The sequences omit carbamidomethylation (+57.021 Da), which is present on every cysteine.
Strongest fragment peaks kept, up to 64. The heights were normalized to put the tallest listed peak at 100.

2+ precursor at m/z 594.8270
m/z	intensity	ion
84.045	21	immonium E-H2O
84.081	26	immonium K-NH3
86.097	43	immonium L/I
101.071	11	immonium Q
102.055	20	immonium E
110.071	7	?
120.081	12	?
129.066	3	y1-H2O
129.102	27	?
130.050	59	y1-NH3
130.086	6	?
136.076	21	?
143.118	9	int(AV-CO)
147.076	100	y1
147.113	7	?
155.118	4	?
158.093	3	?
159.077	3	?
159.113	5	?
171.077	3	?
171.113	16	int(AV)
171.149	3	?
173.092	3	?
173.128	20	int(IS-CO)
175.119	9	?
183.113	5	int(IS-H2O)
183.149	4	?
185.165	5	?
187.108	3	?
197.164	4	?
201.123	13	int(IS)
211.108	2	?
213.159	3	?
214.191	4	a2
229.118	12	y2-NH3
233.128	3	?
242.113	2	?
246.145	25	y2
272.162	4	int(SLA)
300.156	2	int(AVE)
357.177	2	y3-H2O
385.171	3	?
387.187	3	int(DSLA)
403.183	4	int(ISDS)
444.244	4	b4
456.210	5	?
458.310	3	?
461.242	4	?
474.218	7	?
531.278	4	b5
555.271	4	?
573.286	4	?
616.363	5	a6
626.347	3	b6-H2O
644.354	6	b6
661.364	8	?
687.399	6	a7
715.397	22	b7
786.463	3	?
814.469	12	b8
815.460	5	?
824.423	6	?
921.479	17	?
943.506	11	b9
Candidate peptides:
* KISDSLAVEVQ | 0.99
Formula: C51H89N13O19
Theoretical neutral mass: 1187.6398 Da
Precursor error: -0.3 ppm
Share of listed intensity explained: 70%
Bond coverage: 7 of 10
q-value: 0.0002
Neutral mass: 1187.639 Da

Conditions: For digestion, trypsin was used. Instrument: Q Exactive, HCD.